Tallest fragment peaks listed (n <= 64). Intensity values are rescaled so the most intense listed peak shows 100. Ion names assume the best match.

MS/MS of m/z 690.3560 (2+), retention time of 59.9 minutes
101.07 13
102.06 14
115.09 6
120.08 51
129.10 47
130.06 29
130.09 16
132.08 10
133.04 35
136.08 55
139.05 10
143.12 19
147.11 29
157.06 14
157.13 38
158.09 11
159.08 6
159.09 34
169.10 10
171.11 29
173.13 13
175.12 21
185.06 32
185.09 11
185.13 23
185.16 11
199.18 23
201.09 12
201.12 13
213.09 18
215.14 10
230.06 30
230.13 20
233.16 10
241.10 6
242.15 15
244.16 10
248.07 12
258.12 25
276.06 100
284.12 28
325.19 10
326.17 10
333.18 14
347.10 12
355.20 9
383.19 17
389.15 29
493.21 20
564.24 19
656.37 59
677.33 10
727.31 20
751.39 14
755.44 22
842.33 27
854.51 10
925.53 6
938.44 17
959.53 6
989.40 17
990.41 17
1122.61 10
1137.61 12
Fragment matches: 147.11 [y(1) +K], 677.33 [y(6)], 938.44 [y(8) +NF], 185.13 [b(2) +AL], 242.15 [b(3) +G], 129.10 [y(1)-H2O], 130.09 [y(1)-NH3], 325.19 [b(4)-H2O], 157.13 [a(2)], 102.06 [immonium E], 120.08 [immonium F], 133.04 [immonium C(cam)]
Best hit: ALGTVNFC[Carbamidomethyl]EGALK
Match probability: 90%
Molecular formula: C60H98N16O19S
Calculated monoisotopic mass: 1378.6915 Da
Mass error: +4.3 ppm
Bond coverage: 5 of 12
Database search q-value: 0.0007
Protein: NADP-dependent oxidoreductase domain-containing protein (PANT1444_LOCUS13087, A0A7S0EVD4)
Species: Phaeocystis antarctica
Neutral mass: 1378.697 Da

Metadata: Material from Phaeocystis antarctica was analysed. Cleaved with trypsin. Instrument | Q Exactive.